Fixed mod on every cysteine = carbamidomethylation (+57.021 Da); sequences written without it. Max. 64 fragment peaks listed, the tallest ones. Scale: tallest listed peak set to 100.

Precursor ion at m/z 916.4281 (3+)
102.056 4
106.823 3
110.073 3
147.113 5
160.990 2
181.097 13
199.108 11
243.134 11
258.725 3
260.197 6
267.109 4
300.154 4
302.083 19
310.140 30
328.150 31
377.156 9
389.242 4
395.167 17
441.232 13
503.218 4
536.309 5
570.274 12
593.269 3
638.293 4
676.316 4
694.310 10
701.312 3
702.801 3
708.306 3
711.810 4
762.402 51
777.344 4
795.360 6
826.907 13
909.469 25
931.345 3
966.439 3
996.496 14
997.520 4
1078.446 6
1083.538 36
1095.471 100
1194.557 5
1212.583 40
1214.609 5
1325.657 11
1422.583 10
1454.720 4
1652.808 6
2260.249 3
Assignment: HEQPTTTNGEPTEIESSFPEFELK (0.99)
Modifications: none
Molecular formula: C120H179N29O45
Theoretical neutral mass: 2746.2610 Da
Precursor mass error: +0.5 ppm
Explained intensity: 88%
Bond coverage: 18 of 23
Fragment assignments: {"147.113": "y1", "260.197": "y2", "389.242": "y3", "536.309": "y4", "762.402": "y6", "909.469": "y7", "996.496": "y8", "1083.538": "y9", "1212.583": "y10", "1325.657": "y11", "1454.720": "y12", "1652.808": "y14", "826.907": "y14²⁺", "267.109": "b2", "395.167": "b3", "593.269": "b5", "694.310": "b6", "795.360": "b7", "966.439": "b9", "1095.471": "b10", "711.810": "b13²⁺", "1194.557": "y10-H2O", "377.156": "b3-H2O", "1078.446": "b10-NH3", "702.801": "b13-H2O²⁺", "181.097": "int PT-H2O", "199.108": "int PT", "243.134": "int EI", "300.154": "int PTT", "310.140": "int EPT-H2O", "328.150": "int EPT", "441.232": "int PTEI", "503.218": "int PEFE", "570.274": "int PTEIE", "102.056": "Imm-E", "110.073": "Imm-H"}

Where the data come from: The sample: organism: Liquorilactobacillus hordei; strain: TMW 1.1822; material: whole culture cells; treatment: none (single culture); time: 10 hour; medium: water kefir medium. enzyme=trypsin. Spectra were acquired by HCD fragmentation; the instrument was Q Exactive HF.